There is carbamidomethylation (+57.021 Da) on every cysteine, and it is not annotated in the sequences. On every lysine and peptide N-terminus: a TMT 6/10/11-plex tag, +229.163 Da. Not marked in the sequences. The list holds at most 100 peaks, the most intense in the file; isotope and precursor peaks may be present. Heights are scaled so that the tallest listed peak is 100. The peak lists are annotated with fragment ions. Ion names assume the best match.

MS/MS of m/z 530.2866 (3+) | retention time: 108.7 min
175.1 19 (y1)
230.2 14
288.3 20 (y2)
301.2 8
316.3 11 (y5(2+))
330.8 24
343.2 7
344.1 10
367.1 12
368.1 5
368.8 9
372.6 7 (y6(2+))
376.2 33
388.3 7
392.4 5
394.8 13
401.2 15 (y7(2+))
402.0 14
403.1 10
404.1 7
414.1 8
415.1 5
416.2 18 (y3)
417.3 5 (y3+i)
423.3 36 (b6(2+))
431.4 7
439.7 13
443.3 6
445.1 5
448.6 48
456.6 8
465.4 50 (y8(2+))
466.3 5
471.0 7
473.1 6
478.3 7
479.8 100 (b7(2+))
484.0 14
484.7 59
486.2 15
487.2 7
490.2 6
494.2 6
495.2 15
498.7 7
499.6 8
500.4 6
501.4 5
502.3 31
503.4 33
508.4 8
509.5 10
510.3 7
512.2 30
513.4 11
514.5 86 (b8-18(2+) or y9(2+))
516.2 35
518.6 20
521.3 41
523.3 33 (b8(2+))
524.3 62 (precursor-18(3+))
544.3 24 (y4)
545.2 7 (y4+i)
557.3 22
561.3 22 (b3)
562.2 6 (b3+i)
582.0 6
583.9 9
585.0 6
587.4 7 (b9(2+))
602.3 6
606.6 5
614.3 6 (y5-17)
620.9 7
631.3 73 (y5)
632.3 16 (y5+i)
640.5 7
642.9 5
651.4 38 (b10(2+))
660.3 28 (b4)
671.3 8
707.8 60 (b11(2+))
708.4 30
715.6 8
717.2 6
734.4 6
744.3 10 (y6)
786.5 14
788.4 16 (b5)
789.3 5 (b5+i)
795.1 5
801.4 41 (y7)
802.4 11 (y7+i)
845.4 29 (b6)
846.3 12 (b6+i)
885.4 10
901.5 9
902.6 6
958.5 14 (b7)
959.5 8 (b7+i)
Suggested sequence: SEDVQGISQQIR - secure
Modifications: only the fixed ones
Calculated monoisotopic mass: 1587.8419 Da
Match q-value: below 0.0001
Measured neutral mass: 1587.838 Da
Stretches of unproven order: S1-D3

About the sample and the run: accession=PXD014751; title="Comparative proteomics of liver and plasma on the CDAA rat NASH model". Species of origin: Rattus norvegicus. Sample conditions: strain: Han Wistar (RjHan:WI); time: 12 weeks on diet; diet: CDAA and CSAA animals mixed in one TMT plex. Proteins were proteolysed with trypsin. Mass spectrometer: Orbitrap Fusion Lumos. Fragmentation method: CID. Fragment masses are of low resolution, good to about 0.5 m/z.